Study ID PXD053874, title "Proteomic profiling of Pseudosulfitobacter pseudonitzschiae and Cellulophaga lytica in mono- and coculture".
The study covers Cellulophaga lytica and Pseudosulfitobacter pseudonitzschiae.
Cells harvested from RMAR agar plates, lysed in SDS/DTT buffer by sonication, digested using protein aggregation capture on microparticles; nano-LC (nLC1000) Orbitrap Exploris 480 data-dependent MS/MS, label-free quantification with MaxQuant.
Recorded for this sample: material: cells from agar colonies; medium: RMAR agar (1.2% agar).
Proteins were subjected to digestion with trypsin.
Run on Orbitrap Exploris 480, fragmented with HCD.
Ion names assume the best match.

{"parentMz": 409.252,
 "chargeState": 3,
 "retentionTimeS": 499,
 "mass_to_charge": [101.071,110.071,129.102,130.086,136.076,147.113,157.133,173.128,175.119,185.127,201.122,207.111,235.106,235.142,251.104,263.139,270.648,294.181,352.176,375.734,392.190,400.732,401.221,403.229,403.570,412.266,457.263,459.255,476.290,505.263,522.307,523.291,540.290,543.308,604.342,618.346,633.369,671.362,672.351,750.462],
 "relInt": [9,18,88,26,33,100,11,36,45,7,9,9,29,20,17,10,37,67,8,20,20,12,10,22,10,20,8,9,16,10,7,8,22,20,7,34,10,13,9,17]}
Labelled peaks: y1 147.113 | y3 412.266 | y6 750.462 | y6^2 375.734 | y7^2 457.263 | b4 476.290 | y1-18 129.102 | y1-17 130.086 | imm. Q 101.071 | imm. H 110.071 | imm. Y 136.076
Sequences that fit:
#1 KLAYPIQHKK 90%
Modified residues: none
Molecular formula: C58H96N16O13
Order taken from the database: K1-A3, P5-Q7, H8-K9